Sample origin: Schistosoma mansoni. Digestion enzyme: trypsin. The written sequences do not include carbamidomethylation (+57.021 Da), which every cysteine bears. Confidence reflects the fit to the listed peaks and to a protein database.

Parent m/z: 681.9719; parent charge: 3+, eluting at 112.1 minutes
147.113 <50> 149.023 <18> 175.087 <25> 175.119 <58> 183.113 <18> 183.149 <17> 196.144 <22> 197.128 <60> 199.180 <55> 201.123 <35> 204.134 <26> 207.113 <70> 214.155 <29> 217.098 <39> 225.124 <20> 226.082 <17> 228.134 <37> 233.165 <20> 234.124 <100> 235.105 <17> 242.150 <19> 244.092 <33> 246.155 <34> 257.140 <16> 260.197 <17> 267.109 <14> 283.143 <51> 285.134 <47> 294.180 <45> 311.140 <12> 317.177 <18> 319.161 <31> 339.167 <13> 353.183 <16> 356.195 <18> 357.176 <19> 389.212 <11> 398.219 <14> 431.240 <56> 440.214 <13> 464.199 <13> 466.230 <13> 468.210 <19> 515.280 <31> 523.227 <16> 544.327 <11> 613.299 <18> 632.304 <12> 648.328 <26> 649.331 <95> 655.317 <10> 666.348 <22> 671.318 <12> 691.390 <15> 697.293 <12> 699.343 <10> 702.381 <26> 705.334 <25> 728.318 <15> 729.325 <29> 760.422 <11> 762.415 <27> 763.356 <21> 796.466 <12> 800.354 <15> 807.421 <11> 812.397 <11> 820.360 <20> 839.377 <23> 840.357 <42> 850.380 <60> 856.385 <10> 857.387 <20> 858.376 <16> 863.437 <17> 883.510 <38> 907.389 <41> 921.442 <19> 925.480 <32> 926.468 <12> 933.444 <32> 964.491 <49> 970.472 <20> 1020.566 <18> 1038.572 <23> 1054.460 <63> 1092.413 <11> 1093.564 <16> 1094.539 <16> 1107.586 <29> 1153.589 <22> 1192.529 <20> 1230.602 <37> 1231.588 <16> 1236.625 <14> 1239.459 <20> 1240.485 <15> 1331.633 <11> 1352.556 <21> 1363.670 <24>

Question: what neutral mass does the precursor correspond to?
2042.894 Da, the result of (m/z minus 1.00728) times 3.

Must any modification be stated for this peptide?
Nope.

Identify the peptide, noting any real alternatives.
* NFCGSFTHETGDFIHFK	very high

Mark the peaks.
147.113 = y1, 234.124 = a2, 294.180 = y2, 431.240 = y3, 544.327 = y4, 691.390 = y5, 863.437 = y7, 964.491 = y8, 1230.602 = y10, 1331.633 = y11